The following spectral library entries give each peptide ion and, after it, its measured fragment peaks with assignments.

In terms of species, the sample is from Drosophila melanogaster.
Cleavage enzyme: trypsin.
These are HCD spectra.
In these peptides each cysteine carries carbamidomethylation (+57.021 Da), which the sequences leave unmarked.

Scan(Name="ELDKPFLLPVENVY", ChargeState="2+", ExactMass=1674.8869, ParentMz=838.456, productMz=[110.072,120.081,129.103,136.076,169.098,169.134,182.082,186.124,197.129,210.245,214.119,215.140,217.134,225.124,226.083,226.119,244.093,244.130,245.129,281.151,297.156,325.151,326.172,340.153,343.162,358.214,395.194,412.220,423.189,439.256,440.216,443.303,471.298,486.309,494.262,511.290,527.304,539.284,553.298,599.343,599.393,600.342,601.340,703.331,714.423,720.359,730.378,797.459,825.455,833.442,843.466,910.546,911.535,928.560,938.539,940.529,956.548,1009.574,1025.543,1069.460,1152.673,1281.710,1282.714,1395.760], rel_int=[5.83,14.67,34.69,13.13,9.04,40.09,14.11,25.56,46.36,35.35,19.71,16.91,7.20,6.71,14.37,11.71,22.60,15.65,13.75,16.98,9.06,6.50,54.49,7.61,20.04,32.45,9.30,6.30,7.32,6.90,76.32,6.29,24.00,6.95,8.09,16.28,6.43,39.97,9.63,6.17,17.55,7.86,10.21,13.56,20.69,22.55,6.61,5.98,19.26,6.63,20.36,9.95,5.99,7.01,41.77,9.13,100.00,6.46,6.54,6.93,12.90,8.37,8.70,10.38], annotation=["","imm. F","","imm. Y","","","y1","","","","","a2","","b2-H2O","","","","","","y2","","int(VEN-H2O)","int(PVE)","b3-H2O","int(VEN)","int(PFL)","y3","","","int(LPVE)","int(PVEN)","","int(PFLL)","int(KPFL)","","","b9^2+","int(PVENV)","","","","","","y6-NH3","","y6","b6","","b7-H2O","y7","b7","","","","b8-H2O","","b8","","","","b10","b11","b11 isotope","b12"])
Confidence in the match: 0.99

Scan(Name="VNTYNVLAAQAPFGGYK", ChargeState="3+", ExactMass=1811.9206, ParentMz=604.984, productMz=[100.076,101.072,115.087,120.081,129.103,130.087,136.076,143.082,145.098,147.113,155.082,157.134,169.098,173.093,186.124,200.104,214.119,217.134,249.161,261.125,268.167,271.142,278.115,286.177,297.157,303.398,315.167,334.675,359.173,367.199,374.209,379.163,381.724,389.241,424.220,478.232,487.294,494.242,502.325,522.236,571.290,574.264,575.251,592.276,616.338,665.391,668.343,673.335,674.318,683.457,691.344,739.381,762.443,804.428,849.430,850.415,858.443,867.441,875.465,925.506,938.479,1009.514,1038.591,1122.593], rel_int=[5.15,12.60,6.96,6.26,11.59,5.08,22.14,5.76,8.40,10.95,9.09,5.55,6.81,8.67,6.09,14.53,14.01,4.70,8.29,5.70,37.23,8.12,5.72,4.90,6.15,18.31,4.68,5.45,6.34,5.00,10.71,7.12,7.10,7.28,22.07,4.59,5.16,8.12,5.70,4.95,12.61,5.86,5.33,17.85,6.16,4.91,100.00,11.07,12.16,12.52,27.86,43.58,76.32,4.95,5.03,21.03,4.50,10.33,4.86,35.72,17.22,20.84,15.31,4.69], annotation=["","imm. Q","int(AA-CO)","imm. F","y1-H2O","y1-NH3","imm. Y","int(AA)","","y1","","","int(AP)","","a2","int(AQ)","b2","","","","","int(AAQ)","int(YN)","","b3-H2O","","b3","y6^2+","int(PFGG)","y3","","int(NTY)","","","y4","b4","","","","int(PFGGY)","y5","b5-H2O","b5-NH3","b5","","","y6","b6-H2O","b6-NH3","","b6","y7","","b7","","y8-NH3","b8-NH3","y8","b8","","y9","y10","","y11"])
Confidence in the match: 0.99